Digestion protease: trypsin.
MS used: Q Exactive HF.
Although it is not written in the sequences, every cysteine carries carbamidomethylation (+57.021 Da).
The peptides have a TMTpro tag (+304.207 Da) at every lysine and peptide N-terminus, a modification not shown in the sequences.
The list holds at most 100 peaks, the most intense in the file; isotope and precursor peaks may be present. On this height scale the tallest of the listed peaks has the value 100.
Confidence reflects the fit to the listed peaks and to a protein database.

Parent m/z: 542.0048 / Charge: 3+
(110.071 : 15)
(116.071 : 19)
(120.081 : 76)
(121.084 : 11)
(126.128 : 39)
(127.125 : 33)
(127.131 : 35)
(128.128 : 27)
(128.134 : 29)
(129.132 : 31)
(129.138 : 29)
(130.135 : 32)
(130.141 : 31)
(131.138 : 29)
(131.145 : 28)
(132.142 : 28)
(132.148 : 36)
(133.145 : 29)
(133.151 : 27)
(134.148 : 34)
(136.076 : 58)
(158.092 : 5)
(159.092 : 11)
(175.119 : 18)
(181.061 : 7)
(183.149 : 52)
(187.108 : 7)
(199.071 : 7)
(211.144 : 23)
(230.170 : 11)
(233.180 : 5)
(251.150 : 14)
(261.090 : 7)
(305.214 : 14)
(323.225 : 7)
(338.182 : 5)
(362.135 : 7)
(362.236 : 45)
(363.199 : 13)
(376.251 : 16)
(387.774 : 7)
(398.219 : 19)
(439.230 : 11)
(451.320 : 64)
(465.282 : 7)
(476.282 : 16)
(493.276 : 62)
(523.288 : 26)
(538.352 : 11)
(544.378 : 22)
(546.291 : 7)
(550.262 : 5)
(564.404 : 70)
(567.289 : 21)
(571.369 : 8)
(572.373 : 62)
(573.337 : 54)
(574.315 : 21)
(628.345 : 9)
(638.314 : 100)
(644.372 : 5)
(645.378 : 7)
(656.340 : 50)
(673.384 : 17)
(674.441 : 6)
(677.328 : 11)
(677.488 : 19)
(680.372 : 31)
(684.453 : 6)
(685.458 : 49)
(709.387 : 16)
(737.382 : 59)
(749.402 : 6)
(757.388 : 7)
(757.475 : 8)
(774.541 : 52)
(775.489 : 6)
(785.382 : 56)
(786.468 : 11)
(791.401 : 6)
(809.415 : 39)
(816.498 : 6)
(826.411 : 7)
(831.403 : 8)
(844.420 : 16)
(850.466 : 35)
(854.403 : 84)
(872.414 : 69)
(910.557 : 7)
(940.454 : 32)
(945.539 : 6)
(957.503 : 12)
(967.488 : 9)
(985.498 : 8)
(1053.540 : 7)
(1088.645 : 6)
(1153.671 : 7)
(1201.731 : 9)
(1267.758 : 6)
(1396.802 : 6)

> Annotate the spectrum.
126.128 -> reporter | 127.125 -> reporter | 127.131 -> reporter | 128.128 -> reporter | 128.134 -> reporter | 129.132 -> reporter | 129.138 -> reporter | 130.135 -> reporter | 130.141 -> reporter | 131.138 -> reporter | 131.145 -> reporter | 132.142 -> reporter | 132.148 -> reporter | 133.145 -> reporter | 133.151 -> reporter | 134.148 -> reporter | 305.214 -> intact tag | 376.251 -> b1 | 387.774 -> y4(2+) | 451.320 -> y1 | 523.288 -> b2 | 564.404 -> y2 | 574.315 -> b3-64 | 638.314 -> b3 | 673.384 -> b4-64 | 677.488 -> y3 | 709.387 -> a4 | 737.382 -> b4 | 774.541 -> y4 | 786.468 -> b5-64 | 850.466 -> b5

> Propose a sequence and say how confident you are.
AM(ox)DVLPILK
Reliability: confident, 99%
Other contenders: none found
Probable second peptide in the scan: GPILMELQTYR, charge 3, m/z 542.31; its peaks: 175.119 -> y1 | 338.182 -> y2 | 439.230 -> y3 | 567.289 -> y4 | 572.373 -> b3 | 680.372 -> y5 | 685.458 -> b4 | 809.415 -> y6 | 816.498 -> b5 | 940.454 -> y7 | 945.539 -> b6 | 1053.540 -> y8